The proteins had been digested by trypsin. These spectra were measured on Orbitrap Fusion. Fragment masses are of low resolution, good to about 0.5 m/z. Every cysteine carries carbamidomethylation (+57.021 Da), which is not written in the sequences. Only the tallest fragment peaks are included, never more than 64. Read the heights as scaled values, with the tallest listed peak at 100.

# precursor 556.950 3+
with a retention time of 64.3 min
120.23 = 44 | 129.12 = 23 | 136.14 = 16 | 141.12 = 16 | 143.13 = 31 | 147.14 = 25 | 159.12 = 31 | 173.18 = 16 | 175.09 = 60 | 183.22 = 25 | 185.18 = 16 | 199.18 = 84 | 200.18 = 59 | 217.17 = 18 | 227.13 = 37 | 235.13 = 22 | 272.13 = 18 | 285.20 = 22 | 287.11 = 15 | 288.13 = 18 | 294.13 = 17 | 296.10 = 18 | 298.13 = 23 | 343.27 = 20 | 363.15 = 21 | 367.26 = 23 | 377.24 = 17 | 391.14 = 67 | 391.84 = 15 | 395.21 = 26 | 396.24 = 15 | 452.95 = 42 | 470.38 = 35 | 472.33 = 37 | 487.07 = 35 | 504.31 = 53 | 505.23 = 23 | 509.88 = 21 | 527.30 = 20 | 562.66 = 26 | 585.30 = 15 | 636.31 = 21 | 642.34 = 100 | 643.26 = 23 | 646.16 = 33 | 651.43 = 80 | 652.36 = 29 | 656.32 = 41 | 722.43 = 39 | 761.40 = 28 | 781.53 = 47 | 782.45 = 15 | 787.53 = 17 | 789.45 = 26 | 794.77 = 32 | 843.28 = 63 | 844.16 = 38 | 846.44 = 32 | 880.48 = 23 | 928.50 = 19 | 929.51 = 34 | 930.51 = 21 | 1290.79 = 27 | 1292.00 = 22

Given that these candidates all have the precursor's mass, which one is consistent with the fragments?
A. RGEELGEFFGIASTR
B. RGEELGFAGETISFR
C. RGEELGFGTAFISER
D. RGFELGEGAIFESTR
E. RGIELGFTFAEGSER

RGEELGFGTAFISER, listed as C.

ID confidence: confident, 99%
Matched peaks: 175.09 [y1]; 391.14 [y3]; 504.31 [y4]; 651.43 [y5]; 722.43 [y6]; 880.48 [y8]; 343.27 [b3]; 472.33 [b4]; 585.30 [b5]; 642.34 [b6]; 789.45 [b7]; 395.21 [b7 2+]; 846.44 [b8]; 509.88 [b10 2+]; 287.11 [y2-NH3]; 929.51 [b9-H2O]; 129.12 [a1]; 120.23 [F immonium]; 505.23 [y4 isotope]; 643.26 [b6 isotope]; 652.36 [y5 isotope]; 930.51 [b9-H2O isotope]